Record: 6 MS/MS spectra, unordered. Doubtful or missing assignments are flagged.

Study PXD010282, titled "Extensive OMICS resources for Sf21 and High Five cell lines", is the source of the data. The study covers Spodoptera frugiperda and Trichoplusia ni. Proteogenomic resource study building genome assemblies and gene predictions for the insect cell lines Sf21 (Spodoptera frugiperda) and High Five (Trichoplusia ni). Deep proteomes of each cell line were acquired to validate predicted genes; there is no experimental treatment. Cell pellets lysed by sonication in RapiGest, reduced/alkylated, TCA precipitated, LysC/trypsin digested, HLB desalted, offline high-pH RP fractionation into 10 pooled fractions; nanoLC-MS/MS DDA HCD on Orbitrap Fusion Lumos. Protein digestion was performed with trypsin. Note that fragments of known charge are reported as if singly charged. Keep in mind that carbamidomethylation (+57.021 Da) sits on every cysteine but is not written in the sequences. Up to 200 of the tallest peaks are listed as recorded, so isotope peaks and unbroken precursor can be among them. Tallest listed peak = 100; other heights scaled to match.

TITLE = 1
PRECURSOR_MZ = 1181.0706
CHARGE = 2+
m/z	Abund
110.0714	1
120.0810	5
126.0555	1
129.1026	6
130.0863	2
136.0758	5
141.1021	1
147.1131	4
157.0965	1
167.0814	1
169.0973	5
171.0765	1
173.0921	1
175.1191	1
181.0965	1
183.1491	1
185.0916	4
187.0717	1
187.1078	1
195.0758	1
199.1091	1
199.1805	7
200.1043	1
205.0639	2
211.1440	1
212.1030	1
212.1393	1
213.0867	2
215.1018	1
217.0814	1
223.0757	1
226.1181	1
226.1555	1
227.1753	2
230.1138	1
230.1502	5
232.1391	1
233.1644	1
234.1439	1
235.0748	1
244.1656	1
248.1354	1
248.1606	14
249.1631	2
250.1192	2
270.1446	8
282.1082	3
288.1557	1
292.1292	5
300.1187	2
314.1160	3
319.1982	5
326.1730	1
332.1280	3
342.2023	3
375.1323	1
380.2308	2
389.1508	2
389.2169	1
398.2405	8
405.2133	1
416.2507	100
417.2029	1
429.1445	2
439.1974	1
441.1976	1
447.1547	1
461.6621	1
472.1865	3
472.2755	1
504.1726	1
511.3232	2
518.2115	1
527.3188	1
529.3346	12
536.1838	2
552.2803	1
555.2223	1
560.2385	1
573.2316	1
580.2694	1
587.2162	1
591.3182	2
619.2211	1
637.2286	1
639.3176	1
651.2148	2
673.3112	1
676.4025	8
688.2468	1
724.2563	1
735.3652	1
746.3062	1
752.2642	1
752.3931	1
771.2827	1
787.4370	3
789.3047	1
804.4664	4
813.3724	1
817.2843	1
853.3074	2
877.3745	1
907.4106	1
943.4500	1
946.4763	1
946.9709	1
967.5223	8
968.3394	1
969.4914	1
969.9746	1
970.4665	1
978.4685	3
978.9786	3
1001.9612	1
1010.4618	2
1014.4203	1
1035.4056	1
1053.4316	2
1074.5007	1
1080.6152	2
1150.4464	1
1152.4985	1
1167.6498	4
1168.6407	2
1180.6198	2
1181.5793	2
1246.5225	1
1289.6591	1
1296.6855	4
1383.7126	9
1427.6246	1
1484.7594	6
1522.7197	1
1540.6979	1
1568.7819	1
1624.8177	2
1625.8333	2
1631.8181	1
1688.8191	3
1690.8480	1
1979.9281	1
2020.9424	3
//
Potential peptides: {"IIDPSM(+15.99)GM(+15.99)TSESLYQFLPATK": "confident"}
Ion assignments:
120.0810 → immonium F
129.1026 → y1-H2O
130.0863 → y1-NH3
136.0758 → immonium Y
141.1021 → int. PA-CO
147.1131 → y1
157.0965 → int. PS-CO
167.0814 → int. PS-H2O
169.0973 → int. PA
173.0921 → int. AT
183.1491 → int. LP-CO
185.0916 → int. PS
199.1805 → a2
205.0639 → int. M(+15.99)G
211.1440 → int. LP
213.0867 → int. DP
217.0814 → int. SE
227.1753 → b2
230.1502 → y2-H2O
235.0748 → int. SM(+15.99)
248.1606 → y2
249.1631 → y2 isotope
270.1446 → int. PAT
282.1082 → int. DPS-H2O
292.1292 → int. YQ
300.1187 → int. DPS
314.1160 → int. PSM(+15.99)-H2O
319.1982 → y3
326.1730 → int. IDP
332.1280 → int. PSM(+15.99)
342.2023 → b3
389.1508 → int. PSM(+15.99)G
389.2169 → int. QFL
398.2405 → y4-H2O
405.2133 → int. LYQ
416.2507 → y4
439.1974 → int. YQF
447.1547 → int. DPSM(+15.99)
511.3232 → y5-H2O
529.3346 → y5
536.1838 → int. PSM(+15.99)GM(+15.99)
552.2803 → int. LYQF
637.2286 → int. PSM(+15.99)GM(+15.99)T
676.4025 → y6
787.4370 → y7-NH3
804.4664 → y7
877.3745 → b8
967.5223 → y8
1001.9612 → y18-NH3²⁺
1080.6152 → y9
1167.6498 → y10
1296.6855 → y11
1383.7126 → y12
1484.7594 → y13
1624.8177 → y15-CH4SO
1625.8333 → y15-CH4SO isotope
1688.8191 → y15

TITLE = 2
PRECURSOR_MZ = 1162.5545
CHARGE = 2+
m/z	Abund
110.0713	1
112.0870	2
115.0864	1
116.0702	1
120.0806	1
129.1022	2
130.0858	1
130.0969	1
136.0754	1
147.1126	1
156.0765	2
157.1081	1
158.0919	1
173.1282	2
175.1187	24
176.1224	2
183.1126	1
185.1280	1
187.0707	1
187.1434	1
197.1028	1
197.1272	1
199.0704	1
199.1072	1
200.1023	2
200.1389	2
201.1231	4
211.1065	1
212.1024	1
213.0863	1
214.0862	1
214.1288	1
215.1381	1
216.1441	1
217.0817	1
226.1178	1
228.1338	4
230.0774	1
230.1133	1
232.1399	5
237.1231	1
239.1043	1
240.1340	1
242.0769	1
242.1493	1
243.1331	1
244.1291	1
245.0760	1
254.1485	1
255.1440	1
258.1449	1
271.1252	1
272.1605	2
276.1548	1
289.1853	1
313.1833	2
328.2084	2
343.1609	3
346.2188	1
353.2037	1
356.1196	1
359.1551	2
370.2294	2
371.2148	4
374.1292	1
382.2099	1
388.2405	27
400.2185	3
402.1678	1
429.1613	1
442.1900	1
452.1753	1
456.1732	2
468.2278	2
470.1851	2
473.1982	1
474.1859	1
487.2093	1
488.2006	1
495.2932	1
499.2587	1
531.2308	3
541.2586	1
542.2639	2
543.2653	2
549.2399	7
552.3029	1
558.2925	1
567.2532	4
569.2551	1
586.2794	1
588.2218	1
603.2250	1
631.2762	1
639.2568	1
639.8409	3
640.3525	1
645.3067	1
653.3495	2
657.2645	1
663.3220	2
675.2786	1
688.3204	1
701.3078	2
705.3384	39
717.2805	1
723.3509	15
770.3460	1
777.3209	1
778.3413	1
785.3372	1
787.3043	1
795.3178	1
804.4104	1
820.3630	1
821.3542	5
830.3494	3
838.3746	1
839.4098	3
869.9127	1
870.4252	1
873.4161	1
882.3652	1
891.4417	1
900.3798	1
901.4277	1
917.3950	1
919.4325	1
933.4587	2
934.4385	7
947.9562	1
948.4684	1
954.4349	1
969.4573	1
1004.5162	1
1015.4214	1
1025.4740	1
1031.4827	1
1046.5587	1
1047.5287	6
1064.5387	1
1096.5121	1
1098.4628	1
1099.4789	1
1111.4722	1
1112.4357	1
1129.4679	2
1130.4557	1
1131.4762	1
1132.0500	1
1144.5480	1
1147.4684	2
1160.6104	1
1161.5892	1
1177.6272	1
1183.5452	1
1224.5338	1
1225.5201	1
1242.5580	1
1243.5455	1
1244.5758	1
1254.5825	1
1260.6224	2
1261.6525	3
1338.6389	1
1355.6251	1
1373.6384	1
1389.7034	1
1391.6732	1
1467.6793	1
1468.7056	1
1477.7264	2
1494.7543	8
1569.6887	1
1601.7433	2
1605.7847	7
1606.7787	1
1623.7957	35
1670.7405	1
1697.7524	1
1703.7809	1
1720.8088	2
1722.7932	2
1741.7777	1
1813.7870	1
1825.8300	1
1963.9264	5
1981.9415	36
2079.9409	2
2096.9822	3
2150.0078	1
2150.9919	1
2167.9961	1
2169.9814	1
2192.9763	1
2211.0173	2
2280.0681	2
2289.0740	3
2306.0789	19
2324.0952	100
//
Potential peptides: {"LNDSGVDESETIILDYGDGRR": "confident"}
Ion assignments:
112.0870 → immonium R-NH3
136.0754 → immonium Y
157.1081 → y1-H2O
158.0919 → y1-NH3
175.1187 → y1
176.1224 → y1 isotope
187.1434 → int. TI-CO
197.1272 → int. TI-H2O
199.0704 → int. ES-H2O
200.1389 → a2
211.1065 → b2-NH3
214.1288 → int. GR
215.1381 → int. TI
217.0817 → int. ES
226.1178 → int. SGV-H2O
228.1338 → b2
230.0774 → int. ND
244.1291 → int. SGV
245.0760 → int. DE
343.1609 → b3
359.1551 → int. DSGV
370.2294 → y3-H2O
371.2148 → y3-NH3
374.1292 → int. NDSG
388.2405 → y3
470.1851 → b5-NH3
487.2093 → b5
543.2653 → y5-NH3
569.2551 → b6-NH3
586.2794 → b6
639.8409 → y11²⁺
701.3078 → b7
705.3384 → y6-H2O
723.3509 → y6
820.3630 → y7-H2O
821.3542 → y7-NH3
830.3494 → b8
838.3746 → y7
869.9127 → y15²⁺
933.4587 → y8-H2O
934.4385 → y8-NH3
947.9562 → y17²⁺
1047.5287 → y9-NH3
1064.5387 → y9
1129.4679 → b11-H2O
1130.4557 → b11-NH3
1147.4684 → b11
1160.6104 → y10-NH3
1177.6272 → y10
1242.5580 → b12-H2O
1261.6525 → y11-NH3
1355.6251 → b13-H2O
1373.6384 → b13
1389.7034 → y12-H2O
1468.7056 → b14-H2O
1477.7264 → y13-NH3
1494.7543 → y13
1601.7433 → b15
1605.7847 → y14-H2O
1606.7787 → y14-H2O isotope
1623.7957 → y14
1720.8088 → y15-H2O
1963.9264 → y18-H2O
1981.9415 → y18
2079.9409 → y19-NH3
2096.9822 → y19
2211.0173 → y20
2324.0952 → prec

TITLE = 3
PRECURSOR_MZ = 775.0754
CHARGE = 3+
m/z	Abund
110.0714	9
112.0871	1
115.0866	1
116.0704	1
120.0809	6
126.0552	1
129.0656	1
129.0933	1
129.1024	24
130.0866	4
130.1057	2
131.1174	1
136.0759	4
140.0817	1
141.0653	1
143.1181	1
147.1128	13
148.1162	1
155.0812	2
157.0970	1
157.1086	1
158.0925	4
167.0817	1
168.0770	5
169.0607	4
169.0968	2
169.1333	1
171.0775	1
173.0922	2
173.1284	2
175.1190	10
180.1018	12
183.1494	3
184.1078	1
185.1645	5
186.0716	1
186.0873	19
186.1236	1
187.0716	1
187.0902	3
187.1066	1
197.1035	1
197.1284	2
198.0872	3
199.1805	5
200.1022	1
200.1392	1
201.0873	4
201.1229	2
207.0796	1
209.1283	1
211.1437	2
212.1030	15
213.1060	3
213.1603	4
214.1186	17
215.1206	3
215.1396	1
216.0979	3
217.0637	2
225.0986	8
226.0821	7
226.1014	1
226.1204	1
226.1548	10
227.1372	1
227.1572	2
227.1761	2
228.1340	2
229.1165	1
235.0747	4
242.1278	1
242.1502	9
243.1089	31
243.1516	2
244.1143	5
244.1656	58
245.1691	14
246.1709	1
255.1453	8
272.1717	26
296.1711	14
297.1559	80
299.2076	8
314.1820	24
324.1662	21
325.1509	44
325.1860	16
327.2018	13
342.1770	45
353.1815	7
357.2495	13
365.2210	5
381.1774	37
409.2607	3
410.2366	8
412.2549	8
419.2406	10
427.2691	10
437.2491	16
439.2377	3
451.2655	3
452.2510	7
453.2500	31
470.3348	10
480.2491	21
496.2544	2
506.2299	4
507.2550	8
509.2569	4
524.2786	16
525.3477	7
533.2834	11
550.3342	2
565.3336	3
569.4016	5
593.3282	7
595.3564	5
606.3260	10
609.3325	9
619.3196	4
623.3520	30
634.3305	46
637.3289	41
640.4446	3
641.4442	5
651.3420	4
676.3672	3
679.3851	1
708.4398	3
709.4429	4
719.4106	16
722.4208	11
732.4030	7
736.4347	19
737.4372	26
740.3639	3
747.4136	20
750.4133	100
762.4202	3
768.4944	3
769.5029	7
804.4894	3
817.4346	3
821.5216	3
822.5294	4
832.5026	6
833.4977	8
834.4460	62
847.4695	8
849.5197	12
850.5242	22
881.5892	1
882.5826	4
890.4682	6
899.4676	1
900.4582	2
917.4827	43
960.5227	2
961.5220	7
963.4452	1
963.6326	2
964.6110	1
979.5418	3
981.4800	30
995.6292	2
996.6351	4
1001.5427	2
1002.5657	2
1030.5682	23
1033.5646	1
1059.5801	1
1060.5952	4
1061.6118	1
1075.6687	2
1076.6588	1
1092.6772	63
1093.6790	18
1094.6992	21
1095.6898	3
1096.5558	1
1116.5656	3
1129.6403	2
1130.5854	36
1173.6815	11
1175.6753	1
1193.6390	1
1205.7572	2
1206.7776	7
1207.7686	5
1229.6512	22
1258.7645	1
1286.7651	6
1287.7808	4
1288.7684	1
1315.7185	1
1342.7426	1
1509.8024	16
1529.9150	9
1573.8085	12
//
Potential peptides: {"AEVSHLLPPGEVIM(+15.99)SITNFPR": "confident"}
Ion assignments:
110.0714 → immonium H
112.0871 → immonium R-NH3
120.0809 → immonium F
157.1086 → y1-H2O
158.0925 → y1-NH3
173.0922 → a2
175.1190 → y1
201.0873 → b2
255.1453 → y2-NH3
272.1717 → y2
324.1662 → int. VSH
365.2210 → int. LPPG
381.1774 → int. PPGE
419.2406 → y3
437.2491 → int. VSHL
451.2655 → int. SHLL
480.2491 → int. PPGEV
533.2834 → y4
593.3282 → int. PPGEVI
606.3260 → b12-H2O²⁺
609.3325 → a6
619.3196 → b6-H2O
634.3305 → y5
637.3289 → b6
722.4208 → a7
732.4030 → b7-H2O
747.4136 → y6
750.4133 → b7
834.4460 → y7
847.4695 → b8
917.4827 → y8-CH4SO
981.4800 → y8
1001.5427 → b10
1030.5682 → y9-CH4SO
1129.6403 → y10-CH4SO
1130.5854 → b11
1193.6390 → y10
1229.6512 → b12
1342.7426 → b13
1509.8024 → y14-CH4SO
1573.8085 → y14

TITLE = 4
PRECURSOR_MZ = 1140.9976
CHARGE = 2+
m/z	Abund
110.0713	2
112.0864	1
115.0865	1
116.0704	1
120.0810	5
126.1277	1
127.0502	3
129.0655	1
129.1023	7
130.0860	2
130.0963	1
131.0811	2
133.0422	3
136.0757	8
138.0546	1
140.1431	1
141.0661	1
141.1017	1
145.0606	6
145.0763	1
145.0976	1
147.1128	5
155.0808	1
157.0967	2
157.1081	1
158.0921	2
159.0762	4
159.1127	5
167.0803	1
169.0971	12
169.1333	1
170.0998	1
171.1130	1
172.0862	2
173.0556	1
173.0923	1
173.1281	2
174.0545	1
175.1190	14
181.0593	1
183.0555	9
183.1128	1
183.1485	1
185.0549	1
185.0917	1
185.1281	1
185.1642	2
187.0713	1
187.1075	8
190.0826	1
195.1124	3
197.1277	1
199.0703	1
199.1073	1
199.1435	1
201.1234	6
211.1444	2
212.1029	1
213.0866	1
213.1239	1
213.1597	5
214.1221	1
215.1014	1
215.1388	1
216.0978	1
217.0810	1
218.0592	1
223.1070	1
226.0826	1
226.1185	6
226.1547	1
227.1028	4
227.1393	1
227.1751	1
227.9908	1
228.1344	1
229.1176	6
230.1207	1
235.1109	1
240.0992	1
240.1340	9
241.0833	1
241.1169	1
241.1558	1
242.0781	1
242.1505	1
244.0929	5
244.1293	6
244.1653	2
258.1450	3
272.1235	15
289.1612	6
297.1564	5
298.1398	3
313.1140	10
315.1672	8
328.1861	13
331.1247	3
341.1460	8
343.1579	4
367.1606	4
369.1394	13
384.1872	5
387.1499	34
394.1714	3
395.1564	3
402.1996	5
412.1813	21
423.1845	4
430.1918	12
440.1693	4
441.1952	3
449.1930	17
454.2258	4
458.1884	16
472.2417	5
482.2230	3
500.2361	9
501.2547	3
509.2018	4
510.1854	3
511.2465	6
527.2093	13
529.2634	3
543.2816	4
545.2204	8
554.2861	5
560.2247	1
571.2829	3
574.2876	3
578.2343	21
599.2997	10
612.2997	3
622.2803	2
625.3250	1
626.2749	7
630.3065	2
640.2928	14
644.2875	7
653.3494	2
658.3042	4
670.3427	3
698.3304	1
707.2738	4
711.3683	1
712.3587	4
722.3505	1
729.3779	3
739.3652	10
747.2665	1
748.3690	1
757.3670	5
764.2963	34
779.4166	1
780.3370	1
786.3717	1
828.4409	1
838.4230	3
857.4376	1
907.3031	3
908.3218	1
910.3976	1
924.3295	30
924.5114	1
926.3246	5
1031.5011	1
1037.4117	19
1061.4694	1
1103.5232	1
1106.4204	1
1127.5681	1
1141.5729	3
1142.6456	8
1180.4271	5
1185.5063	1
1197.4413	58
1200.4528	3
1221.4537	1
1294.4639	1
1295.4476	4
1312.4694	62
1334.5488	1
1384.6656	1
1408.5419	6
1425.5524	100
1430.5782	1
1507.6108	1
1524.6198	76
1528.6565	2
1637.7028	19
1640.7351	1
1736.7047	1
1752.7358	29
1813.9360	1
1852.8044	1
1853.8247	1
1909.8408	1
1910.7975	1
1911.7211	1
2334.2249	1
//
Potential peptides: {"VSADGVDIVLDCLCGEECNR": "confident"}
Ion assignments:
112.0864 → immonium R-NH3
129.1023 → int. GV-CO
131.0811 → int. SA-CO
133.0422 → immonium C(cam)
141.0661 → int. SA-H2O
145.0606 → int. DG-CO
157.0967 → int. GV
157.1081 → y1-H2O
158.0921 → y1-NH3
159.0762 → int. SA
159.1127 → a2
169.0971 → b2-H2O
170.0998 → b2-H2O isotope
173.0556 → int. DG
175.1190 → y1
185.1642 → int. IV-CO
187.0713 → int. AD
187.1075 → b2
201.1234 → int. DI-CO
213.1597 → int. IV
215.1014 → int. VD
218.0592 → int. CG
229.1176 → int. DI
230.1207 → int. DI isotope
240.1340 → b3-H2O
244.0929 → int. ADG
258.1450 → b3
272.1235 → int. DGV
289.1612 → y2
328.1861 → int. VDI
331.1247 → int. SADG
343.1579 → int. ADGV
387.1499 → int. DGVD
402.1996 → a5
412.1813 → b5-H2O
430.1918 → b5
449.1930 → y3
511.2465 → b6-H2O
529.2634 → b6
560.2247 → y4-H2O
578.2343 → y4
626.2749 → b7-H2O
644.2875 → b7
707.2738 → y5
729.3779 → a8
739.3652 → b8-H2O
747.2665 → y6-NH3
757.3670 → b8
764.2963 → y6
838.4230 → b9-H2O
907.3031 → y7-NH3
924.3295 → y7
1037.4117 → y8
1197.4413 → y9
1294.4639 → y10-H2O
1295.4476 → y10-NH3
1312.4694 → y10
1425.5524 → y11
1524.6198 → y12
1637.7028 → y13
1752.7358 → y14

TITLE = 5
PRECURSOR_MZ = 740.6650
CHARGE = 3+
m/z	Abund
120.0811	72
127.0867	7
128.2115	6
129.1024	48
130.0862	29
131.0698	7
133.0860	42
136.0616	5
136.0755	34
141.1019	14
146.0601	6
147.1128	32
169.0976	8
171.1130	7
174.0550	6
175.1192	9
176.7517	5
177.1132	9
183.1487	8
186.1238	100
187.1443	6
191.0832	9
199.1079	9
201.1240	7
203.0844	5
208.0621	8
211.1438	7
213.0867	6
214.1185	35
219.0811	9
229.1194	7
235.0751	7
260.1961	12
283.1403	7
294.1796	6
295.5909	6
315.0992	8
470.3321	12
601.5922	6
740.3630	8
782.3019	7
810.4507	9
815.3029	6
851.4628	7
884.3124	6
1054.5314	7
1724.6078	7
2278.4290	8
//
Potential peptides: {"NVSMLCEMM(+15.99)QEHDEPILK": "possible", "NVSMLCEM(+15.99)MQEHDEPILK": "unlikely", "NVSM(+15.99)LCEMMQEHDEPILK": "unlikely"}
The site of the modification is ambiguous.
Ion assignments, taking the likeliest candidate:
129.1024 → y1-H2O
130.0862 → y1-NH3
147.1128 → y1
186.1238 → a2
187.1443 → y3²⁺
214.1185 → b2
260.1961 → y2
283.1403 → b3-H2O
470.3321 → y4
851.4628 → y7

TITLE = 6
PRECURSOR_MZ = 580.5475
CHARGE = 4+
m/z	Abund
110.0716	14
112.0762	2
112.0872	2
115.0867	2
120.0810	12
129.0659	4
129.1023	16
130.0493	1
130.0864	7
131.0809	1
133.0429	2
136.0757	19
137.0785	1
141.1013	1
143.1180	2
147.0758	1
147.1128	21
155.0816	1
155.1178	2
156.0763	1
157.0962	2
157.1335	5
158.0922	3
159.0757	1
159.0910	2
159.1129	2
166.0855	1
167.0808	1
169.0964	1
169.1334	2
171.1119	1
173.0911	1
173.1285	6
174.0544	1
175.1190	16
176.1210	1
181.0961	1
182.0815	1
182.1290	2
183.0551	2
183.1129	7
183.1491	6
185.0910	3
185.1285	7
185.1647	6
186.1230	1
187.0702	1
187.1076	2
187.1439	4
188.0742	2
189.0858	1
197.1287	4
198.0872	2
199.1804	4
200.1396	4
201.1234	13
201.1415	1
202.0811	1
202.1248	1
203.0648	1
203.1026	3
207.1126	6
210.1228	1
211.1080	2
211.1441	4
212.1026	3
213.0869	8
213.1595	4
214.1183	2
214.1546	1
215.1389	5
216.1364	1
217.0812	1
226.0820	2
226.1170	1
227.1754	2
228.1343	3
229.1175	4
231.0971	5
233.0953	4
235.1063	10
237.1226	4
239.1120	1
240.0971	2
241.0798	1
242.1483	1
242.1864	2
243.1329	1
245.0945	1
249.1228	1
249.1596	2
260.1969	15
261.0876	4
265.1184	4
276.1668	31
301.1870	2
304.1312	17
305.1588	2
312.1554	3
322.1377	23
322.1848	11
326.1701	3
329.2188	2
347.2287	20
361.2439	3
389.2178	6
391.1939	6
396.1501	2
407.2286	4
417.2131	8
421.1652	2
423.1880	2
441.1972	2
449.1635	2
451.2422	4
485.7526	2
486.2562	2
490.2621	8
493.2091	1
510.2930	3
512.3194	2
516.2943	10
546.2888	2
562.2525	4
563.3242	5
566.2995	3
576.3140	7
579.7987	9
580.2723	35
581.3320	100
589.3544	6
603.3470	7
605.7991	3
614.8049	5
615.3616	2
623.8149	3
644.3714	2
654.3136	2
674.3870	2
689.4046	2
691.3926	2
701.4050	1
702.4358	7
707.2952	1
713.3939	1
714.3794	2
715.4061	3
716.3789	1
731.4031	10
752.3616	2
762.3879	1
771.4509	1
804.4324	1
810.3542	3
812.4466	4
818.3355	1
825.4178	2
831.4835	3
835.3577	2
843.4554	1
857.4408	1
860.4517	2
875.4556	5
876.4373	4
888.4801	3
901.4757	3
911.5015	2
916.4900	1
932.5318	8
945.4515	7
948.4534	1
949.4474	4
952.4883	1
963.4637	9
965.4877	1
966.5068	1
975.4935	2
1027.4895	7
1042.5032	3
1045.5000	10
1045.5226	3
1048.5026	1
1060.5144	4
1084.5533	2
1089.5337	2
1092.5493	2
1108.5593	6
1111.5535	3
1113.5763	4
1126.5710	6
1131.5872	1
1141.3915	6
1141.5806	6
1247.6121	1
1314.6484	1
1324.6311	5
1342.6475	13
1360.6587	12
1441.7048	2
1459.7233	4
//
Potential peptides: {"EEHTVRPNPVSNVEQLVDTR": "confident"}
Ion assignments:
110.0716 → immonium H
112.0872 → immonium R-NH3
158.0922 → y1-NH3
175.1190 → y1
176.1210 → y1 isotope
231.0971 → a2
237.1226 → y4-NH3²⁺
240.0971 → b4-H2O²⁺
241.0798 → b2-H2O
276.1668 → y2
391.1939 → y3
396.1501 → b3
490.2621 → y4
603.3470 → y5
614.8049 → b11-H2O²⁺
623.8149 → b11²⁺
713.3939 → y6-H2O
714.3794 → y6-NH3
731.4031 → y6
752.3616 → b6
860.4517 → y7
945.4515 → b8-H2O
963.4637 → b8
1042.5032 → b9-H2O
1060.5144 → b9
1141.5806 → b10-H2O
1342.6475 → b12-H2O
1360.6587 → b12
1441.7048 → b13-H2O
1459.7233 → b13